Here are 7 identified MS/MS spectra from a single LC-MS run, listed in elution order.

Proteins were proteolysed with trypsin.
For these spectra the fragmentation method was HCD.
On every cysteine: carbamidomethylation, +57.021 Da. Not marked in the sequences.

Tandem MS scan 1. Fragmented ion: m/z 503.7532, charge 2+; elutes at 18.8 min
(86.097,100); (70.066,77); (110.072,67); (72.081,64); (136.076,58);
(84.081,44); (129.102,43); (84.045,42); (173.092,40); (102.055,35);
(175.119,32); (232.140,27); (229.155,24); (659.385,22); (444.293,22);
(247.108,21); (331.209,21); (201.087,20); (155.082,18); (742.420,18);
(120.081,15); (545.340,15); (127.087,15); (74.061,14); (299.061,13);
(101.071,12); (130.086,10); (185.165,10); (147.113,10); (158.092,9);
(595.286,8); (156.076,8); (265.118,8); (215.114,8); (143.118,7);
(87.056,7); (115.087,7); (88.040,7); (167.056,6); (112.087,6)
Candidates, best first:
  AEM[+15.9949]NTLVGR (confident)
Molecular formula: C40H71N13O15S | Explained intensity: 51% | Bonds covered: 7 of 8
Fragment annotation:
- 72.08: immonium V
- 74.06: immonium T
- 84.05: immonium E-18
- 86.10: immonium L/I
- 87.06: immonium N
- 102.06: immonium E
- 112.09: immonium R-17
- 158.09: y1-17
- 173.09: a2
- 175.12: y1
- 201.09: b2
- 215.11: y2-17
- 232.14: y2
- 331.21: y3
- 444.29: y4
- 545.34: y5
- 659.39: y6
- 742.42: y7-64

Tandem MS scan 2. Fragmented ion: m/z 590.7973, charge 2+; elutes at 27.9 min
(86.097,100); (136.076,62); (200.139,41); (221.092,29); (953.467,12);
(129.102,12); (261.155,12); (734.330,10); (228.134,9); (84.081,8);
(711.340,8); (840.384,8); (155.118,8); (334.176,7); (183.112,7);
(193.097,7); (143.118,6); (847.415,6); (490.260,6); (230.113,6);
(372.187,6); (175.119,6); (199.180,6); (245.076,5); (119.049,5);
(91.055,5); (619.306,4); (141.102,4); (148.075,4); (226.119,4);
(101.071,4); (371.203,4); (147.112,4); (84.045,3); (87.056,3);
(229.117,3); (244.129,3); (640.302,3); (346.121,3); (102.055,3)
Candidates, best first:
  YGLLDETQNK (confident)
Molecular formula: C51H81N13O19 | Explained intensity: 69% | Bonds covered: 7 of 9
Fragment annotation:
- 84.05: immonium E-18
- 84.08: immonium K-17
- 86.10: immonium L/I
- 87.06: immonium N
- 101.07: immonium Q
- 102.06: immonium E
- 129.10: y1-18
- 136.08: immonium Y
- 147.11: y1
- 193.10: a2
- 221.09: b2
- 229.12: internal LD
- 230.11: internal TQ
- 244.13: y2-17
- 245.08: internal DE
- 261.16: y2
- 334.18: b3
- 371.20: y3-18
- 372.19: y3-17
- 490.26: y4
- 619.31: y5
- 734.33: y6
- 847.42: y7

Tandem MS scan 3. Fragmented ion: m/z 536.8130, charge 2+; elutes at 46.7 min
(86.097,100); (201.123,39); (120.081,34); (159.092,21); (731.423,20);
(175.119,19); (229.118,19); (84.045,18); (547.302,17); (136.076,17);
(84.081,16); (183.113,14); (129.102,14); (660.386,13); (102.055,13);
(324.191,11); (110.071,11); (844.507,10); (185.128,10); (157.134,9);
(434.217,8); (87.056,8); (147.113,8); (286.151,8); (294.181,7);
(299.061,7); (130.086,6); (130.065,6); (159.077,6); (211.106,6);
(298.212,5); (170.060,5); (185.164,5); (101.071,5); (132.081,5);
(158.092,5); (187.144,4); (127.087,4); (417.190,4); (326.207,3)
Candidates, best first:
  EVIAILMQR (confident)
Molecular formula: C47H85N13O13S | Explained intensity: 62% | Bonds covered: 6 of 8
Fragment annotation:
- 84.05: immonium E-18
- 86.10: immonium L/I
- 101.07: immonium Q
- 102.06: a1
- 157.13: internal IA-28
- 158.09: y1-17
- 175.12: y1
- 185.13: internal IA
- 201.12: a2
- 211.11: b2-18
- 229.12: b2
- 286.15: y2-17
- 298.21: internal IAI
- 324.19: b3-18
- 417.19: y3-17
- 434.22: y3
- 547.30: y4
- 660.39: y5
- 731.42: y6
- 844.51: y7

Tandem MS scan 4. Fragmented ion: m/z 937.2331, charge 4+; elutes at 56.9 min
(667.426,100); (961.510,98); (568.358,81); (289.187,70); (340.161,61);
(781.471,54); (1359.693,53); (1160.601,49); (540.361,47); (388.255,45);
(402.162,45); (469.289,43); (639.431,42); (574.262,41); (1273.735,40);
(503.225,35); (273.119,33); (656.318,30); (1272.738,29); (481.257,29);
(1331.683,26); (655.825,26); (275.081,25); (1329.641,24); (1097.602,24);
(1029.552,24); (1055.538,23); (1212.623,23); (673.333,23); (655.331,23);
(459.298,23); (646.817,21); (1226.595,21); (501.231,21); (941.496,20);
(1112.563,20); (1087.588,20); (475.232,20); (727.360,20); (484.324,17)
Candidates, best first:
  ARLQVVNCNGNTVFDGELEAGRALTVPQNYAVAAK (fairly confident)
Molecular formula: C161H261N49O52S | Explained intensity: 72% | Bonds covered: 14 of 34
Fragment annotation:
- 273.12: internal GNT
- 275.08: internal NC
- 289.19: y3
- 340.16: internal PQN
- 388.26: y4
- 459.30: y5
- 469.29: b4
- 481.26: y9(2+)
- 503.23: internal PQNY
- 540.36: a5
- 568.36: b5
- 574.26: internal PQNYA
- 639.43: a6
- 655.33: b12-18(2+)
- 655.83: b12-17(2+)
- 667.43: b6
- 673.33: internal PQNYAV
- 781.47: b7
- 941.50: b8
- 961.51: y9
- 1029.55: y20(2+)
- 1055.54: b9
- 1112.56: b10
- 1160.60: y22(2+)
- 1226.60: b11

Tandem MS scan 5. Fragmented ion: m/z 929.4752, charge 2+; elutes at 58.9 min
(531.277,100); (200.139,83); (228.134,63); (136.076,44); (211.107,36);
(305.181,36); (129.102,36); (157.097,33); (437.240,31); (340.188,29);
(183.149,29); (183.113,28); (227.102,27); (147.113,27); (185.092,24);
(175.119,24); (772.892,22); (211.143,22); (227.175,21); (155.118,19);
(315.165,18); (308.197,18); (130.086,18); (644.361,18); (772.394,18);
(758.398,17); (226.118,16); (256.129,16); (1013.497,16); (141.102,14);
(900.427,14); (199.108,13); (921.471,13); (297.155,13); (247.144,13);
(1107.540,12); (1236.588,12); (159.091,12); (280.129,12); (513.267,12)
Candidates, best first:
  NISPPLEWYNLPEGTK (confident)
Molecular formula: C86H128N20O26 | Explained intensity: 81% | Bonds covered: 10 of 15
Fragment annotation:
- 129.10: y1-18
- 130.09: y1-17
- 136.08: immonium Y
- 147.11: y1
- 157.10: internal SP-28
- 159.09: immonium W
- 183.15: internal PL-28
- 185.09: internal SP
- 199.11: internal PE-28
- 200.14: a2
- 211.11: b2-17
- 211.14: internal PL
- 227.10: internal PE
- 228.13: b2
- 297.16: b3-18
- 305.18: y3
- 308.20: internal PPL
- 315.17: b3
- 340.19: internal PLE
- 437.24: internal PPLE
- 513.27: y5-18
- 531.28: y5
- 644.36: y6
- 758.40: y7
- 772.39: y13(2+)
- 772.89: y13(2+) M+1
- 921.47: y8
- 1107.54: y9
- 1236.59: y10

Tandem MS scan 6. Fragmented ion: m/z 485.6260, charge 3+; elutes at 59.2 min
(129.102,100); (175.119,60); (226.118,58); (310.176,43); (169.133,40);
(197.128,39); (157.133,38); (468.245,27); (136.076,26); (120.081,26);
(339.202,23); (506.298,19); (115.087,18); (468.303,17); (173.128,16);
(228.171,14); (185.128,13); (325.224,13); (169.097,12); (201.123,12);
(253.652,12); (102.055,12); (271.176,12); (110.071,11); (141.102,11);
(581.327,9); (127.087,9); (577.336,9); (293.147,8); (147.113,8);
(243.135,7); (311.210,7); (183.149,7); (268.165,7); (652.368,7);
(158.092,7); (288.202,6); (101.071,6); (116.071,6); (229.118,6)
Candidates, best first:
  LAPQLEILAPVKY (fairly confident)
Molecular formula: C70H115N15O18 | Explained intensity: 35% | Bonds covered: 5 of 12
Fragment annotation:
- 101.07: immonium Q
- 102.06: immonium E
- 136.08: immonium Y
- 157.13: a2
- 185.13: b2
- 253.65: y4(2+)
- 268.17: internal APV
- 293.15: y2-17
- 310.18: y2
- 325.22: internal PVK
- 339.20: internal PQL
- 468.25: internal PQLE
- 506.30: y4
- 577.34: y5
- 581.33: internal PQLEI
- 652.37: b6

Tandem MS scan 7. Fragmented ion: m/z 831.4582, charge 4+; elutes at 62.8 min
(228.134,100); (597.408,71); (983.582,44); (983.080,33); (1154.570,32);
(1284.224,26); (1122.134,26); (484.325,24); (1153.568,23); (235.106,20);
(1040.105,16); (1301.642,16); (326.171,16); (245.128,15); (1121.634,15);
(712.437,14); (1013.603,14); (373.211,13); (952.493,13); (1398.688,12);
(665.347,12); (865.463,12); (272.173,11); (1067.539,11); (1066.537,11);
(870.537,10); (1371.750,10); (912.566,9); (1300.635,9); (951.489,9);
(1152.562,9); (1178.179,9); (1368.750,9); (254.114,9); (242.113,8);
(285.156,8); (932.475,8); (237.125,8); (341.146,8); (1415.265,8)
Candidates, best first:
  LNIGPSSSPDIYNPEAGRIKTVTSLDLPVLR (fairly confident)
Molecular formula: C147H244N40O47 | Explained intensity: 59% | Bonds covered: 10 of 30
Fragment annotation:
- 228.13: b2
- 242.11: internal GPS
- 285.16: internal NIG
- 326.17: internal PDI
- 341.15: internal NPE
- 484.33: y4
- 597.41: y5
- 712.44: y6
- 983.08: y18(2+)
- 983.58: y18(2+) M+1
- 1013.60: y9
- 1040.11: y19(2+)
- 1121.63: y20(2+)
- 1122.13: y20(2+) M+1
- 1178.18: y21(2+)
- 1284.22: y23(2+)